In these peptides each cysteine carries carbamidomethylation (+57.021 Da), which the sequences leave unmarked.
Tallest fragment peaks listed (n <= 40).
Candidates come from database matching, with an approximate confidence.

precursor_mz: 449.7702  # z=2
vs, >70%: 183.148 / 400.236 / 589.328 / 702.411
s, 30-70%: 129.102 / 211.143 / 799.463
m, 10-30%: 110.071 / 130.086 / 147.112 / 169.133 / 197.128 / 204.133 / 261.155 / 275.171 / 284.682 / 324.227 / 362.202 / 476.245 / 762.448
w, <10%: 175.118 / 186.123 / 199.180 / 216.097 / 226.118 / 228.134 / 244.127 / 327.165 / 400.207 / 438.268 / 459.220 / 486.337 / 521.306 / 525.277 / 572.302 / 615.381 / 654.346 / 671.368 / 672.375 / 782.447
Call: VPLLNTNK, near certain, 99%
Chemical formula: C40H71N11O12 | Monoisotopic mass: 897.5284 Da | Precursor error: -2.8 ppm | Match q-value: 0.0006 | From protein: histidine kinase (Fjoh_4936, A5FA33) | Taxon: Flavobacterium johnsoniae
Fragment assignments: y1 = 147.11 | y2 = 261.16 | y3 = 362.20 | y4 = 476.25 | y5 = 589.33 | y6 = 702.41 | y7 = 799.46 | y7²⁺ = 400.24 | b2 = 197.13 | y1-H2O = 129.10 | y1-NH3 = 130.09 | y2-NH3 = 244.13 | y4-NH3 = 459.22 | y5-NH3 = 572.30 | a2 = 169.13 | internal-PL-CO = 183.15 | internal-PL = 211.14 | internal-NT = 216.10 | internal-LN = 228.13 | internal-PLL = 324.23 | internal-PLLN = 438.27

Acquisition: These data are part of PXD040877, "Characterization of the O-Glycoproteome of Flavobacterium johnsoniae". The sample originates from Flavobacterium johnsoniae UW101. Recorded for this sample: strain: UW101; extract: SDS-PAGE gel bands, trypsin digest. Digest: trypsin. MS used: Orbitrap Fusion Lumos.